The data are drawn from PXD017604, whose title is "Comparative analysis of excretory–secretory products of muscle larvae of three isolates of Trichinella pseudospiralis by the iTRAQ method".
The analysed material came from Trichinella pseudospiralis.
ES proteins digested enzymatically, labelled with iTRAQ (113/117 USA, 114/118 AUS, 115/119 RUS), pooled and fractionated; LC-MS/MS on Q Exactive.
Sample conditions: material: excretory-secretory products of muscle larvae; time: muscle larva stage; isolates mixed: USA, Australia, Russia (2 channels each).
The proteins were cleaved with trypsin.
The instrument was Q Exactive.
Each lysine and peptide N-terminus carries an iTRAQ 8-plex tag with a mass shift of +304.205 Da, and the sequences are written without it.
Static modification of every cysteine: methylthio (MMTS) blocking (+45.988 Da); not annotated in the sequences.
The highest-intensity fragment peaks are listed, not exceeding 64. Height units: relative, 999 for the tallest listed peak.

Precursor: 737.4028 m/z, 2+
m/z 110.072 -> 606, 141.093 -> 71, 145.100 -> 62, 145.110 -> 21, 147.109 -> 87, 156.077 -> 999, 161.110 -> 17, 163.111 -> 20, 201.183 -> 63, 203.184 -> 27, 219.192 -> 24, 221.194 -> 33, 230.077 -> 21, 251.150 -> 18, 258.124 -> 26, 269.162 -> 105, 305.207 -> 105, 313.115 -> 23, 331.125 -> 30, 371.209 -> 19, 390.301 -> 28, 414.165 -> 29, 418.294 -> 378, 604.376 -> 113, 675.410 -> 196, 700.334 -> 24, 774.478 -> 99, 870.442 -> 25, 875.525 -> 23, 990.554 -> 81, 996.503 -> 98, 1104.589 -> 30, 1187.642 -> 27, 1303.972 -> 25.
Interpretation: IWAVTDNTLH, near certain, 99%
Elemental formula: C60[13C]7H104N17[15N]O19 | Calculated monoisotopic mass: 1472.7930 Da | Error: -1.3 ppm | Cleavages seen: 9 of 9 | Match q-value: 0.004 | Neutral mass: 1472.791 Da | Specificity: one end was not made by the enzyme | Order not fixed by the main ion series: none
Ion assignments:
m/z 110.072 -> 606 imm H, 141.093 -> 71 unassigned, 145.100 -> 62 unassigned, 145.110 -> 21 unassigned, 147.109 -> 87 unassigned, 156.077 -> 999 y(1), 161.110 -> 17 unassigned, 163.111 -> 20 unassigned, 201.183 -> 63 unassigned, 203.184 -> 27 unassigned, 219.192 -> 24 unassigned, 221.194 -> 33 unassigned, 230.077 -> 21 int(DN), 251.150 -> 18 y(2)-H2O, 258.124 -> 26 int(WA), 269.162 -> 105 y(2), 305.207 -> 105 unassigned, 313.115 -> 23 int(TDN-H2O), 331.125 -> 30 int(TDN), 371.209 -> 19 unassigned, 390.301 -> 28 a(1), 414.165 -> 29 unassigned, 418.294 -> 378 b(1), 604.376 -> 113 b(2), 675.410 -> 196 b(3), 700.334 -> 24 y(6), 774.478 -> 99 b(4), 870.442 -> 25 y(8), 875.525 -> 23 b(5), 990.554 -> 81 b(6), 996.503 -> 98 unassigned, 1104.589 -> 30 b(7), 1187.642 -> 27 b(8)-H2O, 1303.972 -> 25 unassigned.